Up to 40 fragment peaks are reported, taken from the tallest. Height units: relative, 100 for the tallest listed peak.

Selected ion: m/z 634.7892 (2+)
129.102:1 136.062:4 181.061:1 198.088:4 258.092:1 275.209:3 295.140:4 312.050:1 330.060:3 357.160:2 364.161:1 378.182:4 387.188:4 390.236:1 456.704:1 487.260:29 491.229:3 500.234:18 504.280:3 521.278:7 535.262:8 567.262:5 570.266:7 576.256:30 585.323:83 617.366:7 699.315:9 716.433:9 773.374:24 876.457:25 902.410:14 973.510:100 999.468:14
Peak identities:
  129.10 y1-H2O
  198.09 b2-H3PO4
  258.09 internal PC(cam)
  275.21 y2
  295.14 b3-H3PO4
  357.16 internal PC(cam)V
  390.24 y3
  487.26 y8^2
  504.28 y4
  617.37 y5
  699.32 internal PC(cam)VLND
  716.43 y6
  876.46 y7
  973.51 y8
Putative IDs: {"S(ph)QPC(cam)VLNDKK": "99%"}
Chemical formula: C49H86N15O20PS | Intensity explained: 46% | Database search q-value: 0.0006 | Precursor neutral mass: 1267.564 Da

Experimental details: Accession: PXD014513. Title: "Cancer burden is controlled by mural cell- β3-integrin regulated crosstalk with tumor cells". Species of origin: Mus musculus. Lysis in 8 M urea, dilution to 2 M with HEPES, trypsin digestion, Oasis-HLB desalting, TiO2 phosphopeptide enrichment; LC-MS/MS on Q Exactive Plus. Experimental condition: extract: TiO2 phosphopeptide enrichment. Digested with trypsin. MS instrument: Q Exactive Plus.